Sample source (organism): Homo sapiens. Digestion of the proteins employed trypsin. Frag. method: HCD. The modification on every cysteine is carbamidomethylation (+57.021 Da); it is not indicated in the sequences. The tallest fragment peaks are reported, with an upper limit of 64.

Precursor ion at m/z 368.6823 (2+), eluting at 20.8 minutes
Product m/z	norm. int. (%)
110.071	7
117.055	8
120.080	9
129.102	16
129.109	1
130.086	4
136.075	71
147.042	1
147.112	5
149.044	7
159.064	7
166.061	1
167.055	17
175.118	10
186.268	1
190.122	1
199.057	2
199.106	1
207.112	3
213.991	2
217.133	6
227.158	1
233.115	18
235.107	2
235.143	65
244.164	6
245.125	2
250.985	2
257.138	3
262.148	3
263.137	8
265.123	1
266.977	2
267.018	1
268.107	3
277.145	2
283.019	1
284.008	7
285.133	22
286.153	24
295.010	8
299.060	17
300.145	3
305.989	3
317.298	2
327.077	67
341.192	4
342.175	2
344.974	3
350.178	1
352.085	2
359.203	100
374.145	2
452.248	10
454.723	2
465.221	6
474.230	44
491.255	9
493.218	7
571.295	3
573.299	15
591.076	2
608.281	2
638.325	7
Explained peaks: 175.118 -> y1 +R; 262.148 -> y2 +S; 359.203 -> y3 +P; 474.230 -> y4 +D; 573.299 -> y5 +V; 263.137 -> b2 +YV; 341.192 -> y3-H2O; 342.175 -> y3-NH3; 245.125 -> b2-H2O; 235.143 -> a2; 136.075 -> imm. Y
Candidate peptides:
1. YVDPSR - almost certain, 99%
PTMs: none; Formula: C32H49N9O11; Theoretical neutral mass: 735.3552 Da; Precursor mass error: -6.9 ppm; Protein: Ubiquitin carboxyl-terminal hydrolase 25 (USP25, Q9UHP3); Taxon: Homo sapiens; Observed mass: 735.350 Da; Residues whose order the peaks leave open: none